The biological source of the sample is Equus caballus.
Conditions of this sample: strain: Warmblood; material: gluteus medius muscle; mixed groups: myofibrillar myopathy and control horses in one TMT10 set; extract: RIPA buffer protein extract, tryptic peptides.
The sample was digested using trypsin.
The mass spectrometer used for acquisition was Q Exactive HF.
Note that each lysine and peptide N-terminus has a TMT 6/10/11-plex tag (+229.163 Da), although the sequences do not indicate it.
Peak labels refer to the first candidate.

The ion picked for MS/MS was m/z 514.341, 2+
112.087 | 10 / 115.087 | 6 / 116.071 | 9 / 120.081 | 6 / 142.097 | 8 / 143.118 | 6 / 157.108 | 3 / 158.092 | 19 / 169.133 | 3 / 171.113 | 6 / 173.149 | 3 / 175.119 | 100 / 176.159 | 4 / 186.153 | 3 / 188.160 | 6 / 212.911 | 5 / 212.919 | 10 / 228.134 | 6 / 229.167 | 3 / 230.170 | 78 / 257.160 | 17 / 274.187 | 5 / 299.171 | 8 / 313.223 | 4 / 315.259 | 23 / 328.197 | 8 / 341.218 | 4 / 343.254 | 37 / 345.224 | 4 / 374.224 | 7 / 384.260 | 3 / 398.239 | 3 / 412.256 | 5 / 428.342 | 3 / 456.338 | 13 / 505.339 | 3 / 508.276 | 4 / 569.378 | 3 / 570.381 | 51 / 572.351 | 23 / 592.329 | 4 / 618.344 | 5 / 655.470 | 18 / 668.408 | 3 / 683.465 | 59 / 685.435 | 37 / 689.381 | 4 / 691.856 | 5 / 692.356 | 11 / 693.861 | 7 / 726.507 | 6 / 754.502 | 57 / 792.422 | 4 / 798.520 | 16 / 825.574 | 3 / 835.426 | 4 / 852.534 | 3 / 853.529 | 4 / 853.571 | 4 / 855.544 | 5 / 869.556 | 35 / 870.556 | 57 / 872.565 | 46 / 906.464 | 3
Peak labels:
- imm. R-NH3, 112.087
- internal-LG-CO, 143.118
- y1-H2O, 157.108
- y1-NH3, 158.092
- internal-LG, 171.113
- y1, 175.119
- internal-LGG, 228.134
- intact tag, 230.170
- y2-NH3, 257.160
- y2, 274.187
- internal-GGLA, 299.171
- a1, 315.259
- y3-NH3, 328.197
- internal-LGGL, 341.218
- b1, 343.254
- y3, 345.224
- a2, 428.342
- b2, 456.338
- parent-H2O++, 505.339
- b4, 570.381
- y6, 572.351
- a5, 655.470
- y7-NH3, 668.408
- b5, 683.465
- y7, 685.435
- a6, 726.507
- b6, 754.502
- a7, 825.574
- b7, 853.571
Top hit: LLGGLAVR - 0.99
Modified residues: only the fixed ones
Chemical formula: C44[13C]4H87N12[15N]O11
Calculated mass: 1026.6753 Da
Share of listed intensity explained: 67%
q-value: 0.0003
Order not shown by the fragments: none